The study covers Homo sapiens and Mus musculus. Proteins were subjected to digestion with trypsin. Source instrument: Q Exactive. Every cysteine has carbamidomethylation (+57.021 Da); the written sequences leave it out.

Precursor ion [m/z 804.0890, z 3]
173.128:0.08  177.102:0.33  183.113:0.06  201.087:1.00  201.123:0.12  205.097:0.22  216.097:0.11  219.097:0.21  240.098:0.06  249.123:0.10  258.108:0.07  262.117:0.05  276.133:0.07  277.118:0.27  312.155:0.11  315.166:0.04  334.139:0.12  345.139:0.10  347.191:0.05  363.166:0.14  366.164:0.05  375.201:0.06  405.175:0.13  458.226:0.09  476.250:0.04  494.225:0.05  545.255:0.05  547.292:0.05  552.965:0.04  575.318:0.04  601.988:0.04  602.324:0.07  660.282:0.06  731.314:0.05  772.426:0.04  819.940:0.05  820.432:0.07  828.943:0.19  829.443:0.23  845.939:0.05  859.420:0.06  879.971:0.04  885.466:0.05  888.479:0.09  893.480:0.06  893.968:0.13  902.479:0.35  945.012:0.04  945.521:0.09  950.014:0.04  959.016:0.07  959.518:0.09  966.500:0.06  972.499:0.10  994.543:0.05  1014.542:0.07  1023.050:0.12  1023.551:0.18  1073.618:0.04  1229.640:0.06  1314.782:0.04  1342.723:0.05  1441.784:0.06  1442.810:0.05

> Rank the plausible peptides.
- ISEQSDAKLKEIVTNFLAGFEA	confident

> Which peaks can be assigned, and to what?
y2 +EA: 219.097
y3 +F: 366.164
y5 +AG: 494.225
b2 +IS: 201.123
b4 +EQ: 458.226
b5 +S: 545.255
b6 +D: 660.282
b7 +A: 731.314
b8 +K: 859.420
b9 +L: 972.499
b11 +KE: 1229.640
b12 +I: 1342.723
b13 +V: 1441.784
b15 2+ +TN: 828.943
b16 2+ +F: 902.479
b17 2+ +L: 959.016
b18 2+ +A: 994.543
b19 2+ +G: 1023.050
y2-H2O: 201.087
y4-H2O: 405.175
b2-H2O: 183.113
b3-H2O: 312.155
b15-H2O 2+: 819.940
b15-NH3 2+: 820.432
b16-H2O 2+: 893.480
b16-NH3 2+: 893.968
b17-H2O 2+: 950.014
b19-NH3 2+: 1014.542
a2: 173.128
internal-GF-CO: 177.102
internal-GF: 205.097
internal-QS: 216.097
internal-EQ-H2O: 240.098
internal-FE-CO: 249.123
internal-EQ: 258.108
internal-NF: 262.117
internal-AGF: 276.133
internal-FE: 277.118
internal-DAK: 315.166
internal-GFE: 334.139
internal-SEQ: 345.139
internal-TNF: 363.166
internal-NFL: 375.201
internal-TNFL: 476.250
b15 2+ isotope: 829.443
b17 2+ isotope: 959.518
b19 2+ isotope: 1023.551